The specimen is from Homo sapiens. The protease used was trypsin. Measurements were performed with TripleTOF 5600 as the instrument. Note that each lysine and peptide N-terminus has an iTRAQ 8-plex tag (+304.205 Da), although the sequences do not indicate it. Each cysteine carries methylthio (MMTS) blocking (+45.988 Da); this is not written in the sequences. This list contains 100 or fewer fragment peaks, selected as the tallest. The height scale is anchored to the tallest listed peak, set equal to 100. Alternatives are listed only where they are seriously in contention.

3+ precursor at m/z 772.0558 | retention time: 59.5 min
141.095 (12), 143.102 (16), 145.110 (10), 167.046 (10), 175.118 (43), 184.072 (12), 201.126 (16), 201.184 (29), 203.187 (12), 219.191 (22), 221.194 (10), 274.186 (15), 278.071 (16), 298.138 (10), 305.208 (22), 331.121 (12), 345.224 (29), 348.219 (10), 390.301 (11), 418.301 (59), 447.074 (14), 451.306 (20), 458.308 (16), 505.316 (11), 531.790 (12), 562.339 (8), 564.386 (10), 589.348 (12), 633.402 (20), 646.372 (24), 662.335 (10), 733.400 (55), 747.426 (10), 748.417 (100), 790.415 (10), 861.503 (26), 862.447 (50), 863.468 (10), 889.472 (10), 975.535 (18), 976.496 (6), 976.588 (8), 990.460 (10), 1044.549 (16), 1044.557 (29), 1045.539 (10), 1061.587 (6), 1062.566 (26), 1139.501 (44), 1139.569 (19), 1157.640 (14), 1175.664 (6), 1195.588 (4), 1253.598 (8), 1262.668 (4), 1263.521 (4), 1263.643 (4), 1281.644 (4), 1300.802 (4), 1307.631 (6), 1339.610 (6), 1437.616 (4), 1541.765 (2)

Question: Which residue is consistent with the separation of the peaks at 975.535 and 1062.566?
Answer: The difference is 87.031, which corresponds to serine (S), residue mass 87.032.

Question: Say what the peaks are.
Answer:
748.417,b5
418.301,b1
733.400,y7
862.447,y8
1139.501,y10
175.118,y1
345.224,y3
1044.557,b8-H2O
861.503,b6
1062.566,b8
646.372,y6
975.535,b7
458.308,y4
274.186,y2
1157.640,b9-H2O
589.348,y5
390.301,a1
1045.539,b8-NH3
562.339,b3
1175.664,b9
1307.631,b10-NH3
1339.610,y12

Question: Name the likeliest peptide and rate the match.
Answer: ISGADINSICQESGMLAVR
Confidence: 0.99